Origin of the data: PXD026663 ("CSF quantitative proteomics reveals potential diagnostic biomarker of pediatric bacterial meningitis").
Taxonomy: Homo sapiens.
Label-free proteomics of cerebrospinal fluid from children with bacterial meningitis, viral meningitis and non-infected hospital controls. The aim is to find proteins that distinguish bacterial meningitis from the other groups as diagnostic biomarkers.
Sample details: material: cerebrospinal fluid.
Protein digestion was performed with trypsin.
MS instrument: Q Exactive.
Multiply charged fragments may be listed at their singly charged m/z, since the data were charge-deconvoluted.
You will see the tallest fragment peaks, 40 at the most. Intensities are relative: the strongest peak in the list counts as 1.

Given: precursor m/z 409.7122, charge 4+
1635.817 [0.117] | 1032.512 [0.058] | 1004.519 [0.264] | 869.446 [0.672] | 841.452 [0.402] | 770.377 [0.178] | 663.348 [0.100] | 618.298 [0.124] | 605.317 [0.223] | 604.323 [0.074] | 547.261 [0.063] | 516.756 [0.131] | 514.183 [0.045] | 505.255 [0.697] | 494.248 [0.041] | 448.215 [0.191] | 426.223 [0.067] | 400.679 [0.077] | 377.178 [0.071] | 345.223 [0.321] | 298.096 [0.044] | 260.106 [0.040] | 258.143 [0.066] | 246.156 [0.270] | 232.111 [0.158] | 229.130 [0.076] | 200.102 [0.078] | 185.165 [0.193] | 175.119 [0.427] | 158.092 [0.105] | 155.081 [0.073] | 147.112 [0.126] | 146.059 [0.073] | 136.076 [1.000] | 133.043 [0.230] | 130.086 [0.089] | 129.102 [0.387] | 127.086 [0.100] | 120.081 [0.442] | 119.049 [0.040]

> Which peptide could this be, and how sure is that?
KSRPDEGVYVC[Carbamidomethyl]VAR, probability 0.99

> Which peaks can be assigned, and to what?
- 175.119: y1
- 246.156: y2
- 345.223: y3
- 505.255: y4
- 604.323: y5
- 770.377: b7
- 869.446: b8
- 1032.512: b9
- 516.756: b9^2+
- 158.092: y1-NH3
- 229.130: y2-NH3
- 377.178: b7-NH3^2+
- 426.223: b8-H2O^2+
- 841.452: a8
- 1004.519: a9
- 1635.817: prec
- 232.111: int(VC[Carbamidomethyl]-CO)
- 260.106: int(VC[Carbamidomethyl])
- 133.043: immonium C(cam)
- 136.076: immonium Y

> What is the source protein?
Roundabout homolog 1 (ROBO1, Q9Y6N7), residues 137 to 150.

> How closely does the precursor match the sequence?
A theoretical m/z of 409.7122 puts the error at -0.1 ppm.